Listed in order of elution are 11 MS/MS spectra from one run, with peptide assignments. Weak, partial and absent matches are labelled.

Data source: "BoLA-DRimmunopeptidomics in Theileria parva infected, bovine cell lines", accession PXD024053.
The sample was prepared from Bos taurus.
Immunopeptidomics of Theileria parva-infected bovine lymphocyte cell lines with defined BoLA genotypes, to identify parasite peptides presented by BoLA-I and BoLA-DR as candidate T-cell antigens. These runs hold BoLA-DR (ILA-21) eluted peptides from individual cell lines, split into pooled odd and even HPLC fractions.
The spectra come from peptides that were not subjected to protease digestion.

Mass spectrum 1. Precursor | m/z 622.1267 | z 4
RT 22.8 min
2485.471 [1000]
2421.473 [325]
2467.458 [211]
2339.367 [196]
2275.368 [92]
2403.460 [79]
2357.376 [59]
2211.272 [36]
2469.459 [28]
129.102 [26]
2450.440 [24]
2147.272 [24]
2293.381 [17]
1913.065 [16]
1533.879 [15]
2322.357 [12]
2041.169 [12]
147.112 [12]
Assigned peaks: 147.112 y1 +K, 1533.879 b12, 1913.065 b15 +HNK, 2041.169 b16 +K, 2211.272 b18 +GL, 2339.367 b19 +K, 129.102 y1-H2O, 2147.272 b18-CH4SO, 2275.368 b19-CH4SO, 2322.357 b19-NH3, 2485.471 p
Putative peptide: PKFLRNM[Oxidation]RFAKKHNKKGLKK
Confidence: high, 90%
Elemental formula: C113H193N37O24S
Monoisotopic mass: 2484.4740 Da
Cleavages seen: 5 of 19

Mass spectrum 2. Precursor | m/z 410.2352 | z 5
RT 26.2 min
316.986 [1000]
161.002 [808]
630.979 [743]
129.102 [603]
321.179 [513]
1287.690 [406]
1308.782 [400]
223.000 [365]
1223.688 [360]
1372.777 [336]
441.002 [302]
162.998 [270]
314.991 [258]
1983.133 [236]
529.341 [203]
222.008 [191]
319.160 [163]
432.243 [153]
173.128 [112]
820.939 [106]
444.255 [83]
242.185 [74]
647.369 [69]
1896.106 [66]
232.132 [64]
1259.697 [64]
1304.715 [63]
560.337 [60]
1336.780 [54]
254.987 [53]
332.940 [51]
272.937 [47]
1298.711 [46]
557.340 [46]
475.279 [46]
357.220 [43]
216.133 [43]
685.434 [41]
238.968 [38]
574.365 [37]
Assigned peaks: 319.160 y3 +KDG, 432.243 y4 +L, 560.337 y5 +K, 647.369 y6 +S, 357.220 b3 +SLR, 444.255 b4 +S, 557.340 b5 +L, 685.434 b6 +K, 1287.690 b11, 1298.711 y12-CH4SO, 1896.106 y17-CH4SO, 1223.688 b11-CH4SO, 1336.780 b12-CH4SO, 173.128 a2, 529.341 a5, 1259.697 a11
Putative peptide: SLRSLKM[Oxidation]QRNGISKLKDG
Confidence: high, 90%
Elemental formula: C85H155N29O27S
Monoisotopic mass: 2046.1368 Da
Cleavages seen: 9 of 17

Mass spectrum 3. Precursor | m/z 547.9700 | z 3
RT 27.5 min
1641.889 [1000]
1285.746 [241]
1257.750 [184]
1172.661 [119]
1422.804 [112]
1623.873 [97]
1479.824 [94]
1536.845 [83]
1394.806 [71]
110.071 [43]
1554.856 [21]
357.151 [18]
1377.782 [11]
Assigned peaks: 357.151 y4, 1172.661 b10, 1285.746 b11 +L, 1422.804 b12 +H, 1479.824 b13 +G, 1536.845 b14 +G, 1257.750 a11, 1394.806 a12, 1641.889 p, 110.071 H immonium
Putative peptide: RRNKFVLSGNLHGGS
Confidence: high, 90%
Elemental formula: C70H116N26O20
Monoisotopic mass: 1640.8859 Da
Cleavages seen: 5 of 14

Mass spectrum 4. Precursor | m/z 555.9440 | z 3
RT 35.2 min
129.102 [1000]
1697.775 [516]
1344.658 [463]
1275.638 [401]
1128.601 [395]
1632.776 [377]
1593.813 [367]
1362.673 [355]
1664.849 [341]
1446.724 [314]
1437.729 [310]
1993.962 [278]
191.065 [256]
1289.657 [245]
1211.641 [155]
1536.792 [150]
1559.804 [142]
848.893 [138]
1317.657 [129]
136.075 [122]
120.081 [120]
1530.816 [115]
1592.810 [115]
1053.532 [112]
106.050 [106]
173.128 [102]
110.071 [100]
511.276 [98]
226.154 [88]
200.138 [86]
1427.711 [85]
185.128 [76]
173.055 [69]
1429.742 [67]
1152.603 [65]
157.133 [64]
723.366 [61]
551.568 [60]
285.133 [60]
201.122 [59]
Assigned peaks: 191.065 y2 +DG, 185.128 b2 +IA, 1275.638 b12, 1362.673 b13 +S, 173.055 y2-H2O, 1211.641 b12-CH4SO, 1344.658 b13-H2O, 157.133 a2
Putative peptide: IAKIM[Oxidation]KGEADAMSLDG
Confidence: low, 45%
Not ruled out: IAKIMKGEADAM[Oxidation]SLDG (very low, 35%)
Probable second peptide in the scan: AGVFHVEKNGRYSIS, charge 3, m/z 555.29; its peaks: 106.050 y1, 1053.532 y9, 1152.603 y10, 1289.657 y11, 1592.810 y14

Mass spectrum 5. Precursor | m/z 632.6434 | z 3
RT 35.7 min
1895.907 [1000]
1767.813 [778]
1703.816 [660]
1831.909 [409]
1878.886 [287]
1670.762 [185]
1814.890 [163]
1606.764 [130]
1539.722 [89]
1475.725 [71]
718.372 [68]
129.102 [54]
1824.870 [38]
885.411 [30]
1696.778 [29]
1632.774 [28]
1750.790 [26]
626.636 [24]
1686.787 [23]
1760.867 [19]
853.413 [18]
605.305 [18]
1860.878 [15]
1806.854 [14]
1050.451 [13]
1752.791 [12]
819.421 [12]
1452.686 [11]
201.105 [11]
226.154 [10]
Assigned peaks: 718.372 y6, 819.421 y7 +T, 1452.686 y12, 1539.722 y13 +S, 1670.762 y14 +M, 1767.813 y15 +P, 226.154 b2 +KP, 1806.854 b15, 1475.725 y13-CH4SO, 1606.764 y14-CH4SO, 1703.816 y15-CH4SO, 1750.790 y15-NH3, 626.636 p-H2O^3+, 1895.907 p
Putative peptide: KPMSQMRM[Oxidation]ATPMLMRA
Confidence: low, 50%
Not ruled out: KPMSQM[Oxidation]RMATPMLMRA (very low, 35%)

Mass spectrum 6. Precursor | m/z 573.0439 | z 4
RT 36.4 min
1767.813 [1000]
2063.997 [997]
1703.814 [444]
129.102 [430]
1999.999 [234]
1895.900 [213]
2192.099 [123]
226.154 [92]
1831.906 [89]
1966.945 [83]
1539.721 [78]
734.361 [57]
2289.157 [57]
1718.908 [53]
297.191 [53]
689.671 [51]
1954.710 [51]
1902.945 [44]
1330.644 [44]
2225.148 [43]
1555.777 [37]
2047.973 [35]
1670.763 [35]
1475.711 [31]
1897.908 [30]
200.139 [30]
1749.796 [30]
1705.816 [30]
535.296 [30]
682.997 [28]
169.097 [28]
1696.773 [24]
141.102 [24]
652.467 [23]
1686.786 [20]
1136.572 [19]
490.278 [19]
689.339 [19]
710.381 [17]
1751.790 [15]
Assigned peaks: 490.278 y4, 734.361 y6 +PM[Oxidation], 1539.721 y13, 1670.763 y14 +M, 1767.813 y15 +P, 1895.900 y16 +K, 1966.945 y17 +A, 2063.997 y18 +P, 2192.099 y19 +K, 226.154 b2 +PK, 1555.777 b14, 1703.814 y15-CH4SO, 1749.796 y15-H2O, 1831.906 y16-CH4SO, 1902.945 y17-CH4SO, 1999.999 y18-CH4SO, 2289.157 p, 141.102 internal PA-CO, 169.097 internal PA, 200.139 internal AK, 297.191 internal KPA
Putative peptide: PKPAKPMSQMRMATPM[Oxidation]LMRA
Confidence: high, 85%
Elemental formula: C96H169N29O25S5
Monoisotopic mass: 2288.1448 Da
Cleavages seen: 9 of 19

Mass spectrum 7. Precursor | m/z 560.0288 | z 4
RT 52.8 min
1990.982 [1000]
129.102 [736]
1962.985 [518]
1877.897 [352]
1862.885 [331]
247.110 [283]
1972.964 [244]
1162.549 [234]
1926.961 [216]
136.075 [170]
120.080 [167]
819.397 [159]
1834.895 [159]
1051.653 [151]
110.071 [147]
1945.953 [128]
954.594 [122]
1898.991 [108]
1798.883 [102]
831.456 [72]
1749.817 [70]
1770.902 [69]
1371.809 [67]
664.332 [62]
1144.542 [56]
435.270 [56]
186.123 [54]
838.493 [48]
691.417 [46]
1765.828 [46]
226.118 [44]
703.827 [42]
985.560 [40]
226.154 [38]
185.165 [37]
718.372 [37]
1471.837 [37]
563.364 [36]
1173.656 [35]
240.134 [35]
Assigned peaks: 247.110 y2 +PM, 718.372 y6, 831.456 y7 +L, 226.154 b2 +KP, 1162.549 b10, 703.827 b12^2+ +PM[Oxidation], 1877.897 b16, 1990.982 b17 +L, 664.332 b17^3+, 1862.885 y16-H2O, 1144.542 b10-H2O, 1972.964 b17-H2O, 1962.985 a17
Putative peptide: KPMSQMRMATPM[Oxidation]LMRALPM
Confidence: high, 90%
Elemental formula: C93H165N27O24S6
Monoisotopic mass: 2236.0845 Da
Cleavages seen: 6 of 18

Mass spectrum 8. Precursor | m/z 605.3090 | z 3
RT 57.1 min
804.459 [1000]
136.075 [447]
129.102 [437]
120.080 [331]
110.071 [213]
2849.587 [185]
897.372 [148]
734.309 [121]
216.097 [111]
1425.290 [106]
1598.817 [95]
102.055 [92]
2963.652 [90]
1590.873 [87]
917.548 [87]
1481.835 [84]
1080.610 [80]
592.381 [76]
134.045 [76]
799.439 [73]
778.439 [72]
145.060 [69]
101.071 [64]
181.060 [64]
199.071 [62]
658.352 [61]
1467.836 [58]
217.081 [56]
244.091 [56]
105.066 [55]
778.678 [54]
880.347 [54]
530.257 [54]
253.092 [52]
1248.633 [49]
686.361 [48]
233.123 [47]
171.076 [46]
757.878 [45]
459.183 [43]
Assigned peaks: no ion series assigned
Putative peptide: unassigned

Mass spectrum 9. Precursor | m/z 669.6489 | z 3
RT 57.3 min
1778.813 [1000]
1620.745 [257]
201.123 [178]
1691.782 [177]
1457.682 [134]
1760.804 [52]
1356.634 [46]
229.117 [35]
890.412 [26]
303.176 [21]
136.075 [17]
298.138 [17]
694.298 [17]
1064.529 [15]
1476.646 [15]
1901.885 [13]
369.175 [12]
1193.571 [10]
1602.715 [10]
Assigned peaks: 303.176 y2 +QR, 694.298 y5 +MME, 1064.529 y8 +RTL, 1193.571 y9 +E, 1356.634 y10 +Y, 1457.682 y11 +T, 1620.745 y12 +Y, 1691.782 y13 +A, 1778.813 y14 +S, 229.117 b2 +DI, 890.412 y7-H2O, 1760.804 y14-H2O, 298.138 b3-H2O, 369.175 b4-H2O, 201.123 a2, 136.075 Y immonium
Putative peptide: DISAYTYERTLMMEQR
Confidence: very high, 99%
Elemental formula: C85H135N23O29S2
Monoisotopic mass: 2005.9237 Da
Cleavages seen: 9 of 15

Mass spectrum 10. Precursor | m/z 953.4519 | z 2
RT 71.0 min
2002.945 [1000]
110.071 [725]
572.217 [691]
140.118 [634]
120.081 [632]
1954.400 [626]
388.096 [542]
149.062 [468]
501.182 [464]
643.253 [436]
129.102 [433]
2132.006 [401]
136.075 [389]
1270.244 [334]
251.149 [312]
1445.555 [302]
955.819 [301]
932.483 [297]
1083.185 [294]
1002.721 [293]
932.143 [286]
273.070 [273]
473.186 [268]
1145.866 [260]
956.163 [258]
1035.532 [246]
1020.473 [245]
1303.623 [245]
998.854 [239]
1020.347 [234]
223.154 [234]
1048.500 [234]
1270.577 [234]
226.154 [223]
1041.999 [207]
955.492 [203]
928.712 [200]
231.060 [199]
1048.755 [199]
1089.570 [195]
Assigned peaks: no ion series assigned
Putative peptide: no peptide assigned

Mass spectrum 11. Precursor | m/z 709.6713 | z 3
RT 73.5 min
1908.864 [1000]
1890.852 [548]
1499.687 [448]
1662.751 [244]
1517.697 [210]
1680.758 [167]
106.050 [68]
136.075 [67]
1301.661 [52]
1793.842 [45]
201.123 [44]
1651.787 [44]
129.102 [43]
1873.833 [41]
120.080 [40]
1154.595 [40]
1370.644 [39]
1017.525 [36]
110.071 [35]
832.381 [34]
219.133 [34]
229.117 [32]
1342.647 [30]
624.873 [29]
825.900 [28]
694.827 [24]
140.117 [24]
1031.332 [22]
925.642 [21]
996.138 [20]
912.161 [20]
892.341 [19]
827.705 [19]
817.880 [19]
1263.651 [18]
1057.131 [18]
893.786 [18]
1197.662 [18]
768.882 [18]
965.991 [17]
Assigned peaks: 106.050 y1 +S, 219.133 y2 +L, 892.341 b7, 694.827 b11^2+, 1517.697 b12 +E, 1680.758 b13 +Y, 1793.842 b14 +L, 1908.864 b15 +D, 201.123 y2-H2O, 1370.644 b11-H2O, 1499.687 b12-H2O, 1662.751 b13-H2O, 1890.852 b15-H2O, 229.117 internal LD, 110.071 H immonium, 120.080 F immonium, 136.075 Y immonium
Putative peptide: EEDSFFHLRNLEYLDLS
Confidence: high, 90%
Elemental formula: C96H139N23O32
Monoisotopic mass: 2125.9956 Da
Cleavages seen: 7 of 16